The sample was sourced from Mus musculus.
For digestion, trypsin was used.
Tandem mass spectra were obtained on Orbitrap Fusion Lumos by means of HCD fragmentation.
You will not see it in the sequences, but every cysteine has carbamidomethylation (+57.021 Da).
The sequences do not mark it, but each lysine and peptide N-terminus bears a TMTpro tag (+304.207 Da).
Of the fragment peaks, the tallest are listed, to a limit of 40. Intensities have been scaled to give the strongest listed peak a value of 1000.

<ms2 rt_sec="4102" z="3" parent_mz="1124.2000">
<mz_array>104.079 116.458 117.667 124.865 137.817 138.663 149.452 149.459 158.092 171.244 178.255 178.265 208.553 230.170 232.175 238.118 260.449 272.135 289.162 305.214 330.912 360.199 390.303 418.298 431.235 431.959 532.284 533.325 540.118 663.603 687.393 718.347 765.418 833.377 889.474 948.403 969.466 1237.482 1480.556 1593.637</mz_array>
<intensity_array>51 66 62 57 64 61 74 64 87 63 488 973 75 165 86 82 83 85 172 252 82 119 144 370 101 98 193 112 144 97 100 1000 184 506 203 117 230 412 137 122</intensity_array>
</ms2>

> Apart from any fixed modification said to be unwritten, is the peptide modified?
No, nothing to report.

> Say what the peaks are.
y1-NH3: 158.092
y3-NH3: 272.135
y3: 289.162
intact tag: 305.214
y4: 360.199
a1: 390.303
b1: 418.298
y5: 431.235
y6: 532.284
y8: 718.347
b7²⁺: 765.418
y9: 833.377
b9²⁺: 889.474
y10: 948.403
b5: 969.466
y12: 1237.482
y14: 1480.556
y15: 1593.637

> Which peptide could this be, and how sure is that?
{"IFCEDKQTFLQDCEDDGETAAGGR": 0.99}